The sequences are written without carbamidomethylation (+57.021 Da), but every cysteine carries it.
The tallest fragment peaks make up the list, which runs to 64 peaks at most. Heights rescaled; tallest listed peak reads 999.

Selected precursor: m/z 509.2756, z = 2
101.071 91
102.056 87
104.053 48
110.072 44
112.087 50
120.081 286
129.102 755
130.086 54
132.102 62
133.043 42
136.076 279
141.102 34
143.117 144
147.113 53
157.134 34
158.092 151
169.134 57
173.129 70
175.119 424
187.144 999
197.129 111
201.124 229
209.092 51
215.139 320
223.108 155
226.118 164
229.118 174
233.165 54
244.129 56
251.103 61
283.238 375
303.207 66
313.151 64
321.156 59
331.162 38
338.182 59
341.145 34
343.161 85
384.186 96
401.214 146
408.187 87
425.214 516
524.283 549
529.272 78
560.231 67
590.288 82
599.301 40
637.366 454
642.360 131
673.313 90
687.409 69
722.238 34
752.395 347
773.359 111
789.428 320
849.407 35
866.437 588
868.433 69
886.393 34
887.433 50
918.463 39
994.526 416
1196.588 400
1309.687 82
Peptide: VEFLQPER [0.90]
Precursor mass error: +7.4 ppm
Matched intensity: 21%
Source protein: tRNA-specific 2-thiouridylase MnmA (mnmA, A0A0B7GUC3)
Protein positions: 320-327
Precursor neutral mass: 1016.537 Da
Residues whose order the peaks leave open: P6-E7
Identified fragments:
Imm-Q 101.071
Imm-E 102.056
Imm-R-NH3 112.087
Imm-F 120.081
y1-NH3 158.092
y1 175.119
a2 201.124
b2 229.118
y3-NH3 384.186
y3 401.214
y4 529.272
y5 642.360
y6 789.428
y7 918.463
Further peaks fit a co-eluting peptide: ITISDKNDLVSYR (3+, m/z 508.61): b2 215.139, y2 338.182, y3 425.214, y4 524.283, y5 637.366, y6 752.395, y7 866.437, y8 994.526, y10 1196.588

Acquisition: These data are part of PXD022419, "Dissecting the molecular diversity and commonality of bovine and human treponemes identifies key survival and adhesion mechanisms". Digestion of the proteins employed trypsin. Acquired on Q Exactive.